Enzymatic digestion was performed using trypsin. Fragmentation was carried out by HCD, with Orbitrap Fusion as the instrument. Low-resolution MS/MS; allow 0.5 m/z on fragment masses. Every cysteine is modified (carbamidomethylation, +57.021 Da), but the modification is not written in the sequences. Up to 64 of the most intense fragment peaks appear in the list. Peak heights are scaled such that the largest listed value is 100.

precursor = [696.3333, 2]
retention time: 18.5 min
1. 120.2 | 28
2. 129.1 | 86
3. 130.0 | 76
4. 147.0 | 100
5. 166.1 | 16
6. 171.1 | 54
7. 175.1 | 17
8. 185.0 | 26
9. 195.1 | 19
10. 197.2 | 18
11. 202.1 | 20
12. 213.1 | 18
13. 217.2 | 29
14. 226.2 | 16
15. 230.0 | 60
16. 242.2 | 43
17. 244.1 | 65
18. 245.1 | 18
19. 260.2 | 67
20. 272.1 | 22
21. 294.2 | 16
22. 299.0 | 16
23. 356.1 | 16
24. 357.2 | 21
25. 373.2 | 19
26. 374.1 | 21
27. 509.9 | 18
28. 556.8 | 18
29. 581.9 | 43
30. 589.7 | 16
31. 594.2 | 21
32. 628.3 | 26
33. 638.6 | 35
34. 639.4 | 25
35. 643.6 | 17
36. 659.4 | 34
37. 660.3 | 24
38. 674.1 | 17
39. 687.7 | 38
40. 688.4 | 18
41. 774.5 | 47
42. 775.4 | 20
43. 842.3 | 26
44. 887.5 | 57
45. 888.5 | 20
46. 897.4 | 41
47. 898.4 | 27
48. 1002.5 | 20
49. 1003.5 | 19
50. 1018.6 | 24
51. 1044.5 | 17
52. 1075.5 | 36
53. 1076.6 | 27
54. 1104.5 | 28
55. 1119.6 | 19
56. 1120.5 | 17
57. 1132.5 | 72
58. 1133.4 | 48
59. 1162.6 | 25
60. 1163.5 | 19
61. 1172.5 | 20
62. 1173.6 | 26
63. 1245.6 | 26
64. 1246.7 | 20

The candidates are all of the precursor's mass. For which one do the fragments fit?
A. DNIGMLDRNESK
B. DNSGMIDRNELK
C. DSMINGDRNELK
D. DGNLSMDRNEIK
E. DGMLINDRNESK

DNSGMIDRNELK, candidate B. The counts of b and y ions that match are 6 for A, 16 for B, 8 for C, 8 for D and 3 for E.

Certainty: 99%
Peak assignments: {"y1-H2O": 129.1, "y1": 147.0, "a2": 202.1, "b2-NH3": 213.1, "b2": 230.0, "y2-H2O": 242.2, "y2": 260.2, "b3-H2O": 299.0, "b4-H2O": 356.1, "b4-NH3": 357.2, "b4": 374.1, "y8(2+)": 509.9, "y10(2+)": 581.9, "y5": 659.4, "parent-H2O(2+)": 687.7, "y6": 774.5, "y6+i": 775.4, "y7": 887.5, "y7+i": 888.5, "y8": 1018.6, "y9": 1075.5, "y9+i": 1076.6, "a10": 1104.5, "b10": 1132.5, "b10+i": 1133.4, "y10": 1162.6, "y10+i": 1163.5, "b11": 1245.6, "b11+i": 1246.7}